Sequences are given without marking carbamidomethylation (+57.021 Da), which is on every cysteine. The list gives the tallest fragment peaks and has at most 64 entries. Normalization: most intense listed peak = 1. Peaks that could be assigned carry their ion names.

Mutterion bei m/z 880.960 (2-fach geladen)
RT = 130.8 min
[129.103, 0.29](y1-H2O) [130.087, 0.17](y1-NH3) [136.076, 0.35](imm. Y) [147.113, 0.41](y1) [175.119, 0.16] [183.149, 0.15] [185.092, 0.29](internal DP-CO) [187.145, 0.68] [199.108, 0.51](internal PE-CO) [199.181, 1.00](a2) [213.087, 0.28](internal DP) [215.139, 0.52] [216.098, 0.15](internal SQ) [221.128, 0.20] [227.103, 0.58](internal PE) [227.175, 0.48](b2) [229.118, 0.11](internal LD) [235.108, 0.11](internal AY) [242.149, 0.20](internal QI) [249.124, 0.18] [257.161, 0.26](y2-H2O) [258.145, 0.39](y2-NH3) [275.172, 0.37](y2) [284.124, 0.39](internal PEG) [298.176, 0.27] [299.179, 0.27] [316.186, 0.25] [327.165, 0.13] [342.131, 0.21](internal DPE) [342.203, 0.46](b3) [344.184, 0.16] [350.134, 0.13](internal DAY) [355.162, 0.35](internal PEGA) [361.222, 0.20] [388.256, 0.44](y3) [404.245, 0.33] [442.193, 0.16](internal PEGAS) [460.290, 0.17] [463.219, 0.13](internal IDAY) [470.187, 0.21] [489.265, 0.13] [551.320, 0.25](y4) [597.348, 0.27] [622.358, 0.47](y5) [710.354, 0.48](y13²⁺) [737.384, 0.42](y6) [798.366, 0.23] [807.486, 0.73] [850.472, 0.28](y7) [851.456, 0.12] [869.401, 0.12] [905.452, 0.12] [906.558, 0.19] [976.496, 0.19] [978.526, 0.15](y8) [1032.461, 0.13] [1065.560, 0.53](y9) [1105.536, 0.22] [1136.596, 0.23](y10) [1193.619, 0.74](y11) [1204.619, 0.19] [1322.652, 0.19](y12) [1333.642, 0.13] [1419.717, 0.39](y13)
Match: LLDPEGASQIDAYLQK - 99%
Mods: none; Calculated mass: 1759.8992 Da; Share of listed intensity explained: 65%; Cleavages seen: 14 of 15; From protein: Zinc finger protein ZPR1 homolog (W03F9.1, O16999); Taxon: Caenorhabditis elegans; Measured neutral mass: 1759.905 Da
Another precursor seems to contribute: TITLEVEASDTIENVK, charge 2, m/z 881.46; its peaks: b2 215.139, b3 316.186, y4 489.265, y9 976.496, y10 1105.536, y12 1333.642

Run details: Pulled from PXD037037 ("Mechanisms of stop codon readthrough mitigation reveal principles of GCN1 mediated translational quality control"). Species in the dataset: Caenorhabditis elegans and Homo sapiens. The protease here was trypsin. Acquisition details: instrument Q Exactive HF, fragmentation HCD.